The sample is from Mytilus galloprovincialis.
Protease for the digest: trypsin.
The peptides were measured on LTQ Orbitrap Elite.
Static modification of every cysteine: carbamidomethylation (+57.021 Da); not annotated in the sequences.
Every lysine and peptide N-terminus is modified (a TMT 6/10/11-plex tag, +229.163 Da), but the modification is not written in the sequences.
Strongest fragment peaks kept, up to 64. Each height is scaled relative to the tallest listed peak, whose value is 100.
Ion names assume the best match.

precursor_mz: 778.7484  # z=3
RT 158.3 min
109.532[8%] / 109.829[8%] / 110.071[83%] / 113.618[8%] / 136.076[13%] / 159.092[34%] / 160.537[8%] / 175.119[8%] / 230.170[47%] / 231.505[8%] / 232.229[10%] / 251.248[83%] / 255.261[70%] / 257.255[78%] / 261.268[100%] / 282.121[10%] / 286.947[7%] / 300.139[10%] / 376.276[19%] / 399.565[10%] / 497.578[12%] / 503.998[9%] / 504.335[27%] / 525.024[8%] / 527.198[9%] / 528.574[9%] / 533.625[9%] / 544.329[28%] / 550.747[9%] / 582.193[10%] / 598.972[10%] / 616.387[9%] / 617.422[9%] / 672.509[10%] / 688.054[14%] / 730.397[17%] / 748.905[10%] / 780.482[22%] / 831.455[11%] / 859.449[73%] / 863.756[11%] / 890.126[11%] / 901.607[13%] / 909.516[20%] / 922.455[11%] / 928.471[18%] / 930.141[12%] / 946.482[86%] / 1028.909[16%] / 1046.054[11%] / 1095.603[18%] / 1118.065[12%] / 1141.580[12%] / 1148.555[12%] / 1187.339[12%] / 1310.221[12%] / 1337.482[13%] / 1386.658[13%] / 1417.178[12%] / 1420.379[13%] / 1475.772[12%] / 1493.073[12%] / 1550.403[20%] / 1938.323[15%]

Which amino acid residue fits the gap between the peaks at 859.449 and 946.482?
A difference of 87.033 is observed; it matches serine (S), residue mass 87.032.

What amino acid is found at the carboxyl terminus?
Lysine [K].

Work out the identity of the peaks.
376.276 is y1 +K, 504.335 is y2 +Q, 617.422 is y3 +I, 780.482 is y4 +Y, 909.516 is y5 +E, 1095.603 is y6 +W, 1475.772 is y10, 544.329 is b3 +SLN, 859.449 is b5 +WE, 946.482 is b6 +S, 928.471 is b6-H2O, 831.455 is a5, 282.121 is int(SHG), 110.071 is imm H, 136.076 is imm Y, 159.092 is imm W, 230.170 is intact tag

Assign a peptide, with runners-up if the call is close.
SLNWESHGVWEYIQK
Match confidence: 99%

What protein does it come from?
Dynein heavy chain, axonemal (MGAL_10B018576, A0A8B6FGA8), residues 755 to 769.